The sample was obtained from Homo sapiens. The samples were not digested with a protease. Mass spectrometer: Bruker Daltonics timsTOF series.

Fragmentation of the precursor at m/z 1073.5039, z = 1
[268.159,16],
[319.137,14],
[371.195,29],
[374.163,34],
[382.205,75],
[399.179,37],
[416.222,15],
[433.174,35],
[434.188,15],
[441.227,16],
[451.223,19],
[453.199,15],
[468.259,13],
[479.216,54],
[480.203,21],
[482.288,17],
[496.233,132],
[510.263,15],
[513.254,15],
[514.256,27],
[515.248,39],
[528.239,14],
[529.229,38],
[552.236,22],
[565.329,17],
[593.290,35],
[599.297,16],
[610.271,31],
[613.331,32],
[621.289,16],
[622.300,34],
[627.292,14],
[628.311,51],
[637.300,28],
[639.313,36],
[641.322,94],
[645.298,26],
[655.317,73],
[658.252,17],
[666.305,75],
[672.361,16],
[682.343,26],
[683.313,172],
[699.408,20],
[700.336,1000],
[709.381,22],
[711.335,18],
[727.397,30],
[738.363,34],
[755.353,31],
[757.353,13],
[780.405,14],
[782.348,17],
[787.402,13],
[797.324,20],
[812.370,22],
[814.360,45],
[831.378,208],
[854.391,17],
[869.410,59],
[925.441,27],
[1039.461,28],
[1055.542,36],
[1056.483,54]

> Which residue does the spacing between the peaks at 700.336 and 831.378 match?
The spacing of 131.042 matches methionine (M), whose residue mass is 131.040.

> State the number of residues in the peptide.
The peptide is 9 residues long.

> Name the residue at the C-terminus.
Tryptophan, i.e. W.

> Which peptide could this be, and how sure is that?
* EIMPGINNW | 99%

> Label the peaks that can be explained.
319.137 is y2; 433.174 is y3; 700.336 is y6; 831.378 is y7; 374.163 is b3; 528.239 is b5; 641.322 is b6; 755.353 is b7; 869.410 is b8; 529.229 is y4-17; 683.313 is y6-17; 814.360 is y7-17; 453.199 is b4-18; 738.363 is b7-17; 613.331 is a6; 1056.483 is precursor-17; 268.159 is internal-PGI; 382.205 is internal-PGIN

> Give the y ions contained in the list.
y2, y3, y6 and y7.